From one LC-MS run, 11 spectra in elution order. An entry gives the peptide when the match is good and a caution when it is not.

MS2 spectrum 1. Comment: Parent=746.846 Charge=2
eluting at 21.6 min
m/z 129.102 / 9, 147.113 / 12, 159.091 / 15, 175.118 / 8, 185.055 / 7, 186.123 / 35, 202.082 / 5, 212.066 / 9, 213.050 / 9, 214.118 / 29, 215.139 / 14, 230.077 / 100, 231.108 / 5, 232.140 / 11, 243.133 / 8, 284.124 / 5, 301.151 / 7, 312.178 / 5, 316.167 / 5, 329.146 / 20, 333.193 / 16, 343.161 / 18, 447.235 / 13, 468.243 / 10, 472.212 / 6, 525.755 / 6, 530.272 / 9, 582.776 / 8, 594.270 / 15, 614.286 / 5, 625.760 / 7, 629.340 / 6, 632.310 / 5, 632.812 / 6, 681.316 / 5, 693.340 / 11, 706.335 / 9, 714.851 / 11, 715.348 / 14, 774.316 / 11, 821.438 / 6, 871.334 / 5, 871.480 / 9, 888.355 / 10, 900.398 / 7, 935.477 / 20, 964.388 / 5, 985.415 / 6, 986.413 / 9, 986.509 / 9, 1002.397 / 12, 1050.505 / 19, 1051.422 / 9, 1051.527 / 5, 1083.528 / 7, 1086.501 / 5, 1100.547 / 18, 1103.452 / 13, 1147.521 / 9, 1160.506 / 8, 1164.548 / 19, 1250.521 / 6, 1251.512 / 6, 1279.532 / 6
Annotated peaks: 129.102 = y1-H2O; 147.113 = y1; 159.091 = Imm-W; 186.123 = internal NV-CO; 202.082 = a2; 212.066 = b2-H2O; 213.050 = b2-NH3; 214.118 = internal NV; 230.077 = b2; 301.151 = a3; 316.167 = y2-NH3; 329.146 = b3; 333.193 = y2; 447.235 = y3; 468.243 = y7²⁺; 472.212 = internal NN(deam)NK; 525.755 = y8²⁺; 530.272 = y4-CH4SO; 582.776 = y9²⁺; 594.270 = y4; 629.340 = y5-CH4SO; 632.310 = y10²⁺; 632.812 = y10²⁺+i; 693.340 = y5; 714.851 = prec-CH4SO²⁺; 715.348 = prec-CH4SO²⁺+i; 821.438 = y6; 871.480 = y7-CH4SO; 935.477 = y7; 986.509 = y8-CH4SO; 1050.505 = y8; 1100.547 = y9-CH4SO; 1147.521 = y9-NH3; 1160.506 = b10; 1164.548 = y9
Top hit: DNVNN(deam)NKVM(ox)NWK
Confidence: 0.98
Alternative assignments: none found

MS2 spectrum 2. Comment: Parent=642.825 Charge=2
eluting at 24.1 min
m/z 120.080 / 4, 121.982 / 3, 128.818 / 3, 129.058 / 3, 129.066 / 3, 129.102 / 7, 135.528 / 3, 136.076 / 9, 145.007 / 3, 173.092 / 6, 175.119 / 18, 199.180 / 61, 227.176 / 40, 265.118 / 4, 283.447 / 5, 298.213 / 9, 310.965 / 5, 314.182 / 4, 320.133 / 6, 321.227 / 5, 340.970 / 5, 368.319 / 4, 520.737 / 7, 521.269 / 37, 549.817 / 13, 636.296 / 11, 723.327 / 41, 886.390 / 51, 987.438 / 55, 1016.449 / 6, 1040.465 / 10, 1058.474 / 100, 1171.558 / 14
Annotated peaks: 136.076 = Imm-Y; 173.092 = internal AT; 175.119 = y1; 199.180 = a2; 227.176 = b2; 265.118 = internal TY; 298.213 = b3; 520.737 = y10-H2O²⁺; 521.269 = y5; 636.296 = y6; 723.327 = y7; 886.390 = y8; 987.438 = y9; 1040.465 = y10-H2O; 1058.474 = y10; 1171.558 = y11
Top hit: ILATYSDGSTTR
Confidence: 0.99
Alternative assignments: none found

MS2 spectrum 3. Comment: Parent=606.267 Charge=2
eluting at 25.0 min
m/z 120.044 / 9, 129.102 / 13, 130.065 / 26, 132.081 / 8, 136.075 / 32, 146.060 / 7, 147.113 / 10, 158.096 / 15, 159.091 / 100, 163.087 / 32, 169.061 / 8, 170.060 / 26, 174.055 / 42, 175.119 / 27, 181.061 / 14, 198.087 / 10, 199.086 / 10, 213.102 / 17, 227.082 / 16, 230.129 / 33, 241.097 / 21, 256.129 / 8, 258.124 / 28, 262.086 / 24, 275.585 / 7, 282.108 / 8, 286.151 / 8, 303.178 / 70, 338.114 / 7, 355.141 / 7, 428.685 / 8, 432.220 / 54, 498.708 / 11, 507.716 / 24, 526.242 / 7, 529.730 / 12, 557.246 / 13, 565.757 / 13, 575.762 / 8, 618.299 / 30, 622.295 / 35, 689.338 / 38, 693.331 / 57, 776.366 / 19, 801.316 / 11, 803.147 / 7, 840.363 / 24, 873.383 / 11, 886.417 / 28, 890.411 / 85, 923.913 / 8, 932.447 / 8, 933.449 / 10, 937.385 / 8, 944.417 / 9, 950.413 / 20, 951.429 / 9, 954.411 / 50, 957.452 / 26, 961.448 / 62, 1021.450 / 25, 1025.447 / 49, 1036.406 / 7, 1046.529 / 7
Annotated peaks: 159.091 = Imm-W; 175.119 = y1; 230.129 = a2; 258.124 = b2; 286.151 = y2-NH3; 303.178 = y2; 355.141 = b3-NH3; 432.220 = y3; 526.242 = b5-CH4SO; 622.295 = y4; 693.331 = y5; 776.366 = y6-CH4SO; 840.363 = y6; 890.411 = y7-CH4SO; 937.385 = y7-NH3; 954.411 = y7; 961.448 = y8-CH4SO; 1025.447 = y8
Top hit: WANM(ox)AW(kyn)EQR
Confidence: 0.90
Alternative assignments: none found

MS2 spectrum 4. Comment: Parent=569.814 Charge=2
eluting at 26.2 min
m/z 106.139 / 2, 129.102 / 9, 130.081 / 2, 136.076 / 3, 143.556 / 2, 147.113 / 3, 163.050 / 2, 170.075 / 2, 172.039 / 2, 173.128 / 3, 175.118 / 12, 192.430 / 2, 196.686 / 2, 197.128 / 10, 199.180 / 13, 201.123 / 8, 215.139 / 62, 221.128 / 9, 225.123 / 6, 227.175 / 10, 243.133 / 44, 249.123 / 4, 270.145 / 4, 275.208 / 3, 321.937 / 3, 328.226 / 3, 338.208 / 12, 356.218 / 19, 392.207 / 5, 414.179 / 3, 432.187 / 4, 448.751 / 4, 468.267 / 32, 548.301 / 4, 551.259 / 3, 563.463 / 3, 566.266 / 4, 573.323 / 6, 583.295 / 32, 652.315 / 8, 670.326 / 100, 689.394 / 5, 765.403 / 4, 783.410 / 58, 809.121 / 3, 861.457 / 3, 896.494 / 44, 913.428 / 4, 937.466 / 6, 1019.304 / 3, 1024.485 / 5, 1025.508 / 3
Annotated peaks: 173.128 = internal LS-CO; 175.118 = y1; 199.180 = internal IL-CO; 201.123 = internal LS; 215.139 = a2; 225.123 = b2-H2O; 227.175 = internal IL; 243.133 = b2; 328.226 = a3; 338.208 = b3-H2O; 356.218 = b3; 392.207 = y7²⁺; 448.751 = y8²⁺; 468.267 = y4; 566.266 = y5-NH3; 583.295 = y5; 652.315 = y6-H2O; 670.326 = y6; 765.403 = y7-H2O; 783.410 = y7; 896.494 = y8
Top hit: EILLSN(deam)GVHR
Confidence: 0.99
Alternative assignments: none found

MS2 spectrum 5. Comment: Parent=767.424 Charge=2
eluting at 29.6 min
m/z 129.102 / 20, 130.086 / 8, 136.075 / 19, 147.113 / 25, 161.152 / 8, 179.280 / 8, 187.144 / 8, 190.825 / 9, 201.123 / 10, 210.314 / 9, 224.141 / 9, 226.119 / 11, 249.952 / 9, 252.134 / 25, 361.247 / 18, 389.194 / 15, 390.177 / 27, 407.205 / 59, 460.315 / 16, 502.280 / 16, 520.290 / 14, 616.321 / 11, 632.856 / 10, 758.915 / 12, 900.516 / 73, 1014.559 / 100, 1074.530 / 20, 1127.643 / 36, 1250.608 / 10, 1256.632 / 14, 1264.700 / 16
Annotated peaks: 129.102 = y1-H2O; 130.086 = y1-NH3; 147.113 = y1; 201.123 = internal VT; 252.134 = b2-H2O; 361.247 = y3; 389.194 = b3-H2O; 390.177 = b3-NH3; 407.205 = b3; 460.315 = y4; 502.280 = b4-H2O; 520.290 = b4; 616.321 = b5-H2O; 632.856 = y12²⁺; 758.915 = prec-NH3²⁺; 900.516 = y9; 1014.559 = y10; 1074.530 = b10; 1127.643 = y11; 1256.632 = b12-H2O; 1264.700 = y12
Top hit: (ac)-LNHINPNTGAVTIK
Confidence: 0.80
Alternative assignments: none found

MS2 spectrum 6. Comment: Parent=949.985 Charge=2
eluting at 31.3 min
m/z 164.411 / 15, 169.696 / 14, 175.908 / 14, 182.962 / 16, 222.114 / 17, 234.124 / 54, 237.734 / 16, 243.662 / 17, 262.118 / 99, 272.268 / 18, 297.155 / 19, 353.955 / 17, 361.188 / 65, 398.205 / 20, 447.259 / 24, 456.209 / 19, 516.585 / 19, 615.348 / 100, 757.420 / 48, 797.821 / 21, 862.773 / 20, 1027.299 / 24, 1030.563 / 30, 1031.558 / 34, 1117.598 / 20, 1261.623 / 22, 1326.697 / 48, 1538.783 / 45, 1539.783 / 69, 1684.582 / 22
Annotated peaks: 234.124 = a2; 262.118 = b2; 297.155 = internal PAQ; 361.188 = b3; 447.259 = y4; 615.348 = y6; 757.420 = y8; 1030.563 = y11; 1031.558 = y11+i; 1326.697 = y14; 1538.783 = y16; 1539.783 = y16+i
Top hit: NFVPDPAQSSVAAPAAQTK
Confidence: 0.90
Alternative assignments: none found

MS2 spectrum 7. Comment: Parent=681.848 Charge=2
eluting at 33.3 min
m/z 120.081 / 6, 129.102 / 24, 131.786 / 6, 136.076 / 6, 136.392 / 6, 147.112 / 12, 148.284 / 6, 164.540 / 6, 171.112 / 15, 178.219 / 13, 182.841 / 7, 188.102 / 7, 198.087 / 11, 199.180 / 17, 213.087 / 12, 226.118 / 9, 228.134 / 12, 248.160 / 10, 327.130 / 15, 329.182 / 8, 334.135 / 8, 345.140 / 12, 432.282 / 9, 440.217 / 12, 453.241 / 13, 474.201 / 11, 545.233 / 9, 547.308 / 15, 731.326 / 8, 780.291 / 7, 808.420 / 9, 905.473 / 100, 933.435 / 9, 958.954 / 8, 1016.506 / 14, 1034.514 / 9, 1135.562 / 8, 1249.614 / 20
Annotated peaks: 120.081 = Imm-F; 129.102 = y1-H2O; 147.112 = y1; 171.112 = b2; 228.134 = b3; 248.160 = y2; 329.182 = b4; 345.140 = internal GGTE; 432.282 = y4; 440.217 = b5-H2O; 453.241 = y8²⁺; 474.201 = internal PNFD; 545.233 = internal PNFDA; 547.308 = y5; 808.420 = y7; 905.473 = y8; 1016.506 = y9-H2O; 1034.514 = y9; 1135.562 = y10; 1249.614 = y12
Top hit: LGGTEPNFDALTK
Confidence: 0.99
Alternative assignments: none found

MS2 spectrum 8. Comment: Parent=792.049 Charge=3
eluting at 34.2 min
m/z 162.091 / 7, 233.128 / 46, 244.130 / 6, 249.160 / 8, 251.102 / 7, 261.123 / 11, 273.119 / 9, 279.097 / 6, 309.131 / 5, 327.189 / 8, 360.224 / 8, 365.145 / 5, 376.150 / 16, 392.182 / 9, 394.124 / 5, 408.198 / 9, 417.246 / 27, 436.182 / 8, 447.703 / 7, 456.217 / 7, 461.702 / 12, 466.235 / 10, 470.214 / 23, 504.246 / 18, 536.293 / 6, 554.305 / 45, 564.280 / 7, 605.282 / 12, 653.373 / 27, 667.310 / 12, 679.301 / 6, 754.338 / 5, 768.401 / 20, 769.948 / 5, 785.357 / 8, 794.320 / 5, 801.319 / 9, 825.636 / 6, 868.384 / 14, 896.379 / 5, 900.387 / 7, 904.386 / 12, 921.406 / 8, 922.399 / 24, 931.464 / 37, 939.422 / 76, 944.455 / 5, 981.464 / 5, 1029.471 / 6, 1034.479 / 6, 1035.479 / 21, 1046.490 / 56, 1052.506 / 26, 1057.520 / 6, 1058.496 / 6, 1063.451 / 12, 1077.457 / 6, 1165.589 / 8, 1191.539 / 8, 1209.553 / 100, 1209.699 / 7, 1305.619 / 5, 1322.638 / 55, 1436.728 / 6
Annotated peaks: 233.128 = a2; 244.130 = internal DK; 251.102 = internal YS; 261.123 = b2; 273.119 = internal SNA; 279.097 = internal YD; 309.131 = internal HGN; 327.189 = y6²⁺; 360.224 = y3; 365.145 = internal YSN; 376.150 = b3; 392.182 = internal LYD; 394.124 = internal DYD; 408.198 = internal VHGN; 417.246 = y4; 436.182 = internal YSNA; 461.702 = b8-NH3²⁺; 466.235 = y8²⁺; 470.214 = b8²⁺; 504.246 = b4; 554.305 = y5; 605.282 = y10²⁺; 653.373 = y6; 667.310 = b5; 754.338 = b6; 768.401 = y7; 868.384 = b7; 921.406 = b8-H2O; 922.399 = b8-NH3; 931.464 = y8; 939.422 = b8; 1029.471 = y9-NH3; 1035.479 = b9-NH3; 1046.490 = y9; 1052.506 = b9; 1057.520 = y18²⁺; 1165.589 = b10; 1191.539 = y10-H2O; 1209.553 = y10; 1305.619 = y11-NH3; 1322.638 = y11
Top hit: (+26)-AYDKYSNAILYDYDVHGNVK
Confidence: 0.85
Alternative assignments: none found

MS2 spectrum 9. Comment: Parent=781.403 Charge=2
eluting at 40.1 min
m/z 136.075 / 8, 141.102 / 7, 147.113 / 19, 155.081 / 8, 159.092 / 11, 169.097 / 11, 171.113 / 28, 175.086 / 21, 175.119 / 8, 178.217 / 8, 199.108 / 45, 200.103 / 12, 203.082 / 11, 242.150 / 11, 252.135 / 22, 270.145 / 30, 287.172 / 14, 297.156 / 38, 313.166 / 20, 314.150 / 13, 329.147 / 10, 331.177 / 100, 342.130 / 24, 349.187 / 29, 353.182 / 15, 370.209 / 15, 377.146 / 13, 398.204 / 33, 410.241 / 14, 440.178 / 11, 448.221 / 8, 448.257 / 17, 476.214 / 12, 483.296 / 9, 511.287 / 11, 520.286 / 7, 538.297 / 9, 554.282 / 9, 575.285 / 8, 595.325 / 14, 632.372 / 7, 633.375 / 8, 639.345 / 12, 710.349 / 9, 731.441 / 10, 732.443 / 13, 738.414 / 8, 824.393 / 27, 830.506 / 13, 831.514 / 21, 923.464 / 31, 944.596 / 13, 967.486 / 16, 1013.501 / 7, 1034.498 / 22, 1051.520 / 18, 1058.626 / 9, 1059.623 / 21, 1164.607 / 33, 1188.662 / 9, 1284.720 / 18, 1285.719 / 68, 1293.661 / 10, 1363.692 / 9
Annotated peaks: 141.102 = internal PA-CO; 147.113 = y1; 159.092 = Imm-W; 169.097 = internal PA; 171.113 = a2; 199.108 = b2; 200.103 = internal AQ; 242.150 = a3; 252.135 = b3-H2O; 270.145 = b3; 297.156 = internal PAQ; 329.147 = internal VND; 331.177 = y2-H2O; 349.187 = y2; 370.209 = a4; 377.146 = internal NDF; 398.204 = b4; 410.241 = internal PAQL; 448.257 = y3; 476.214 = internal VNDF; 483.296 = a5; 511.287 = b5; 538.297 = internal PAQLQ; 595.325 = y4; 639.345 = b6; 710.349 = y5; 738.414 = b7; 824.393 = y6; 923.464 = y7; 967.486 = b9; 1034.498 = y8-NH3; 1051.520 = y8; 1164.607 = y9; 1363.692 = y11
Top hit: TPAQLQVNDFVW(ox)K
Confidence: 0.90
Alternative assignments: none found

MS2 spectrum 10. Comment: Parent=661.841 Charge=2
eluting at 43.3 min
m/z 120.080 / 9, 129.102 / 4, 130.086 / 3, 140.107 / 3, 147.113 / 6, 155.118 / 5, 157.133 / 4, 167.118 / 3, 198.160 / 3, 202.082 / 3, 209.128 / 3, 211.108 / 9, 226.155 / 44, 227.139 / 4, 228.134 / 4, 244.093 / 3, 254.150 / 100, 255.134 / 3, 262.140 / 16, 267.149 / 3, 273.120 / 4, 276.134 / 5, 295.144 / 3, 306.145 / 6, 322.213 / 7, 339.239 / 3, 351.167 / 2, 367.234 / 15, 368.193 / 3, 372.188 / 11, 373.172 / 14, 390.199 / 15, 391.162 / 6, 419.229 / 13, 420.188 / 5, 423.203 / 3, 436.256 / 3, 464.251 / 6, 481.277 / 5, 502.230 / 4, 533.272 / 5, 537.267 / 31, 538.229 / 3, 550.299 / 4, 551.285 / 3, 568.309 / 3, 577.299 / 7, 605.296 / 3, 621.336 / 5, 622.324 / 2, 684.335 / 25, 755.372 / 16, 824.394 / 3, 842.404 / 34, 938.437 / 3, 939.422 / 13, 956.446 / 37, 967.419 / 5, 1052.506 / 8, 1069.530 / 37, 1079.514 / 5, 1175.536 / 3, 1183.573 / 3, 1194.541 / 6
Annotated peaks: 120.080 = Imm-F; 129.102 = y1-H2O; 130.086 = y1-NH3; 140.107 = b1; 147.113 = y1; 202.082 = internal NS; 226.155 = a2; 228.134 = internal NL; 244.093 = internal QD; 254.150 = b2; 262.140 = y2; 267.149 = internal FF-CO; 273.120 = internal NSA; 276.134 = internal FQ; 295.144 = internal FF; 306.145 = internal SAF; 339.239 = a3; 367.234 = b3; 372.188 = y3-H2O; 373.172 = y3-NH3; 390.199 = y3; 391.162 = internal FQD; 420.188 = internal NSAF; 423.203 = internal FFQ; 464.251 = b4-NH3; 481.277 = b4; 537.267 = y4; 538.229 = internal FFQD; 550.299 = b5-H2O; 551.285 = b5-NH3; 568.309 = b5; 621.336 = b6-H2O; 622.324 = b6-NH3; 684.335 = y5; 755.372 = y6; 824.394 = y7-H2O; 842.404 = y7; 938.437 = y8-H2O; 939.422 = y8-NH3; 956.446 = y8; 1052.506 = y9-NH3; 1069.530 = y9; 1183.573 = y10
Top hit: (+26)-LNLNSAFFQDK
Confidence: 0.80
Alternative assignments: none found

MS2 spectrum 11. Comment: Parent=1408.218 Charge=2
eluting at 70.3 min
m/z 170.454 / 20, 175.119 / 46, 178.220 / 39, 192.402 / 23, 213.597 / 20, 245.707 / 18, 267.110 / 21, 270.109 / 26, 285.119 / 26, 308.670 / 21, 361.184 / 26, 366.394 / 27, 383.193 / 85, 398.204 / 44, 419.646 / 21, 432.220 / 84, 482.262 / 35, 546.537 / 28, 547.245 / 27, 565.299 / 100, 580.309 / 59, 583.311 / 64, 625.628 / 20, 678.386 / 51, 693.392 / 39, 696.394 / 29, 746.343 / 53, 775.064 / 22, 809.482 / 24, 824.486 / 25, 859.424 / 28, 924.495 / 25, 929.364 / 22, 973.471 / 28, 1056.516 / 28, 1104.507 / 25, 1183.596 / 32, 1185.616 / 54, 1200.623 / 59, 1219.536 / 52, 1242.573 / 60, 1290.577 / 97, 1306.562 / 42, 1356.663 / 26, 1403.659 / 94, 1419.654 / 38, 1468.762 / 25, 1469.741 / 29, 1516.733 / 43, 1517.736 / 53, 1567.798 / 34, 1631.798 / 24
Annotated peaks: 175.119 = y1; 267.110 = b3-H2O; 285.119 = b3; 361.184 = y3; 398.204 = b4; 432.220 = y4; 547.245 = y5; 580.309 = b6-H2O; 693.392 = b7-H2O; 746.343 = y7; 824.486 = b8; 859.424 = y8; 973.471 = y9; 1104.507 = y10; 1183.596 = b11-NH3; 1200.623 = b11; 1219.536 = y11; 1290.577 = y12; 1403.659 = y13; 1516.733 = y14; 1517.736 = y14+i
Top hit: (ac)-ANGLVTLLDNFVIIADMNLAQDAADR
Confidence: 0.80
Alternative assignments: none found

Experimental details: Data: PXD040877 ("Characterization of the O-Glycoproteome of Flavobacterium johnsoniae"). This one is from Flavobacterium johnsoniae UW101. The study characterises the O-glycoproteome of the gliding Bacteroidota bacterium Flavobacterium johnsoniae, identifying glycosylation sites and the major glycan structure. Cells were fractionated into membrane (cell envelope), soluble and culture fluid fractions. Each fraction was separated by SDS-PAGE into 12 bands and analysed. Protease for the digest: trypsin. The mass spectrometer used for acquisition was Orbitrap Fusion Lumos.